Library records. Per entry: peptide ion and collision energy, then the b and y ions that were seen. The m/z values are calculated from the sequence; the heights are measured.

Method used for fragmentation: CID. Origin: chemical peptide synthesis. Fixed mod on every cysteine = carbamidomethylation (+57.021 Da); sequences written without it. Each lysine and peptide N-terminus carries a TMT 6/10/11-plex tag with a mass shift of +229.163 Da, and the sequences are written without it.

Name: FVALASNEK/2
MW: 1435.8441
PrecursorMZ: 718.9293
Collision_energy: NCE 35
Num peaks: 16
376.2757 39 y1
377.2386 61 b1
476.3070 69 b2
505.3183 14 y2
547.3442 85 b3
619.3613 26 y3
660.4282 90 b4
706.3933 74 y4
731.4653 44 b5
777.4304 98 y5
818.4974 23 b6
890.5145 62 y6
932.5403 11 b7
961.5516 100 y7
1060.6200 72 y8
1061.5829 42 b8

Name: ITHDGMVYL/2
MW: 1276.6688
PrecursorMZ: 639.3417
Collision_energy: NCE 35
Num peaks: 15
295.1652 6 y2
377.2083 17 b5++
394.2336 1 y3
442.7285 47 b6++
444.3019 1 b2
492.2627 100 b7++
525.2741 2 y4
573.7944 63 b8++
581.3608 3 b3
582.2956 6 y5
696.3878 3 b4
697.3225 1 y6
753.4092 1 b5
884.4498 8 b6
983.5182 13 b7

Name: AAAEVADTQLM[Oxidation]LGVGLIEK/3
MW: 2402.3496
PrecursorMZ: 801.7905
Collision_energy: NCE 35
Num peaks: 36
301.2073 4 b1
372.2444 4 b2
376.2757 52 y1
443.2816 4 b3
444.2918 4 y6++
472.8026 10 y7++
505.3183 46 y2
529.3445 6 y8++
572.3242 10 b4
602.8622 13 y9++
618.4024 29 y3
659.4043 10 y10++
671.3926 15 b5
723.4336 13 y11++
731.4865 23 y4
742.4297 13 b6
773.9575 100 y12++
788.5079 42 y5
831.4709 10 y13++
857.4566 8 b7
866.9894 6 y14++
887.5764 12 y6
916.5237 6 y15++
944.5978 19 y7
958.5043 17 b8
981.0450 4 y16++
1016.5635 19 y17++
1052.0820 2 y18++
1057.6819 10 y8
1086.5629 12 b9
1199.6470 8 b10
1204.7173 4 y9
1346.6824 2 b11
1445.8599 13 y11
1459.7664 4 b12
1615.8563 2 b14

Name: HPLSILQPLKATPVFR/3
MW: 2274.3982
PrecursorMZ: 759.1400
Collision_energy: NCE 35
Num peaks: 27
322.1874 11 y2
367.2291 15 b1
445.7867 1 b6++
518.3085 3 y4
524.3292 2 y7++
577.3660 2 b3
619.3562 2 y5
629.3976 13 y9++
664.3979 3 b4
690.3933 4 y6
693.4269 4 y10++
777.4821 3 b5
793.5134 4 b10++
806.5110 3 y12++
829.0319 4 b11++
850.0270 7 y13++
879.5557 6 b12++
890.5661 4 b6
906.5691 3 y14++
955.0955 100 y15++
977.6163 3 b14++
1018.6247 5 b7
1047.6512 2 y7
1051.1505 4 b15++
1257.7881 12 y9
1385.8467 2 y10
1498.9307 1 y11

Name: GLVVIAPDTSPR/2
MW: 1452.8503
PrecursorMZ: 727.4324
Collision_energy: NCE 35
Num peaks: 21
272.1717 4 y2
287.1917 11 b1
359.2037 2 y3
372.1878 13 y7++
400.2757 28 b2
460.2514 100 y4
499.3441 43 b3
575.2784 2 y5
598.4125 53 b4
672.3311 15 y6
711.4966 35 b5
743.3682 19 y7
782.5338 46 b6
856.4523 25 y8
955.5208 28 y9
994.6135 61 b8
1054.5891 17 y10
1095.6611 2 b9
1167.6732 4 y11
1182.6931 4 b10
1279.7460 1 b11

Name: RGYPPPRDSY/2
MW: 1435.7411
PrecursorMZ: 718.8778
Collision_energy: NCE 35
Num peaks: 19
386.2713 12 b1
400.7345 6 b5++
443.2928 3 b2
449.2608 4 b6++
497.7351 2 y8++
527.3114 15 b7++
540.2413 5 y4
584.8249 90 b8++
606.3561 24 b3
628.3409 53 b9++
637.2940 100 y5
703.4089 9 b4
734.3468 3 y6
800.4617 2 b5
831.3995 26 y7
897.5144 1 b6
994.4629 6 y8
1051.4844 28 y9
1053.6155 1 b7

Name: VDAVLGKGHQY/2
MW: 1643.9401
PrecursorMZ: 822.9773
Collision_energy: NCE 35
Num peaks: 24
329.2386 6 b1
444.2656 40 b2
447.1987 2 y3
504.2201 4 y4
515.3027 16 b3
516.2954 3 y7++
571.3709 7 b7++
599.8817 6 b8++
601.3481 2 y9++
614.3711 22 b4
658.8616 4 y10++
668.4111 41 b9++
727.4551 54 b5
732.4404 100 b10++
784.4766 6 b6
861.4780 5 y5
918.4995 40 y6
1031.5835 23 y7
1130.6520 8 y8
1141.7345 9 b7
1198.7560 5 b8
1201.6891 36 y9
1316.7161 12 y10
1335.8149 2 b9

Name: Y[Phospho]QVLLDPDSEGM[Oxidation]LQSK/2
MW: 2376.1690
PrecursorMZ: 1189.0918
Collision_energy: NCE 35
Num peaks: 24
376.2757 2 y1
463.3078 2 y2
473.1999 2 b1
591.3663 2 y3
601.2584 3 b2
620.3080 1 y9++
700.3268 5 b3
704.4504 1 y4
813.4109 10 b4
908.5073 5 y6
926.4950 16 b5
1037.5498 2 y7
1041.5220 100 b6
1124.5819 37 y8
1138.5747 2 b7
1253.6017 14 b8
1336.6616 62 y10
1451.6886 10 y11
1469.6763 3 b10
1564.7726 4 y12
1677.8567 3 y13
1776.9250 1 y14
1786.8171 1 b13
1914.8757 1 b14

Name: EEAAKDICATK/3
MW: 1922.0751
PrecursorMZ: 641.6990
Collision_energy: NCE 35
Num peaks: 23
359.2128 7 b1
376.2757 15 y1
468.7547 1 y6++
477.3234 9 y2
488.2554 11 b2
494.2974 9 b5++
548.3605 10 y3
551.8109 100 b6++
559.2925 7 b3
608.3529 26 b7++
630.3297 11 b4
647.3837 3 y7++
682.9022 7 y8++
688.3682 13 b8++
708.3912 24 y4
718.4208 24 y9++
723.8868 11 b9++
774.4106 9 b10++
782.9421 25 y10++
821.4752 44 y5
936.5022 6 y6
1102.6145 3 b6
1215.6985 1 b7

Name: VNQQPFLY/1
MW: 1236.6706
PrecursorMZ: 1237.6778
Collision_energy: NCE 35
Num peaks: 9
443.2816 6 b2
539.2864 3 y4
571.3401 15 b3
667.3450 1 y5
699.3987 80 b4
796.4515 3 b5
909.4465 2 y7
943.5199 34 b6
1056.6040 100 b7

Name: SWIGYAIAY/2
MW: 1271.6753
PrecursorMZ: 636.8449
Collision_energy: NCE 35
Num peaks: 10
253.1183 45 y2
366.2024 9 y3
437.2395 18 y4
600.3028 9 y5
616.3656 23 b3
657.3243 5 y6
836.4504 36 b5
907.4875 77 b6
1020.5716 100 b7
1091.6086 14 b8

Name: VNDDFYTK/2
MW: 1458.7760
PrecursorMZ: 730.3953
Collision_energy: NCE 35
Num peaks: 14
329.2386 16 b1
376.2757 17 y1
443.2816 9 b2
477.3234 21 y2
558.3085 90 b3
640.3867 18 y3
673.3354 89 b4
787.4551 100 y4
820.4039 14 b5
902.4821 87 y5
983.4672 17 b6
1017.5090 10 y6
1084.5149 8 b7
1131.5520 34 y7